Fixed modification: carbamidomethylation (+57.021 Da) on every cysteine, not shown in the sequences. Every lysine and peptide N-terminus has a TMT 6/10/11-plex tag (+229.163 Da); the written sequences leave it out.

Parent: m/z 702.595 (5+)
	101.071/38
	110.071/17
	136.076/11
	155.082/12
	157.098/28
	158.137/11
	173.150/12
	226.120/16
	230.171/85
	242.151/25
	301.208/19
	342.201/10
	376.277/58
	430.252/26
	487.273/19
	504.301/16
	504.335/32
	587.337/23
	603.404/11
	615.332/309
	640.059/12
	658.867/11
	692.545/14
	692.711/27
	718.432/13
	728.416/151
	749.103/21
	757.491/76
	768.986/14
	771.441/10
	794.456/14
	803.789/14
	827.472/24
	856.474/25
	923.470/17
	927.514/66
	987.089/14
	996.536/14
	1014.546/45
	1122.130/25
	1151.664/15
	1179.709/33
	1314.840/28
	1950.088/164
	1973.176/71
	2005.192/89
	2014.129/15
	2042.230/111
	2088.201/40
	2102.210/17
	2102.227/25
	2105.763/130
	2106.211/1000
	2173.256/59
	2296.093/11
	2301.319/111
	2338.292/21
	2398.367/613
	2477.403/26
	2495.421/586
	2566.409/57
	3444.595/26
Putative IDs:
1. AEGQLQASPPGAAEGHLEKPVPEPQRK - 98%
Molecular formula: C146[13C]12H257N40[15N]3O46 | Explained intensity: 55% | Bond coverage: 17 of 26 | Species: Homo sapiens | Measured neutral mass: 3507.939 Da
Peaks accounted for:
m/z 2398.367: y18
m/z 2495.421: y19
m/z 615.332: b4
m/z 728.416: b5
m/z 2301.319: y17
m/z 230.171: cleaved tag
m/z 757.491: y4
m/z 1973.176: y13
m/z 927.514: b7
m/z 2173.256: y15
m/z 376.277: y1
m/z 1014.546: b8
m/z 101.071: imm Q
m/z 1179.709: y8
m/z 2477.403: y19-H2O
m/z 430.252: b2
m/z 856.474: b6
m/z 242.151: int QL
m/z 587.337: a4
m/z 301.208: b1
m/z 487.273: b3
m/z 2102.210: y14
m/z 110.071: imm H
m/z 226.120: int PQ
m/z 987.089: y13^2
m/z 996.536: b8-H2O
m/z 768.986: y9^2
m/z 155.082: int PG

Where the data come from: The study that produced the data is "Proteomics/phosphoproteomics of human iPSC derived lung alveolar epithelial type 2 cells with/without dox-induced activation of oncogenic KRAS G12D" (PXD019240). Species: Homo sapiens. Proteins were digested with trypsin. The mass spectrometer used for acquisition was Q Exactive HF-X. Multiply charged fragments may be listed at their singly charged m/z, since the data were charge-deconvoluted.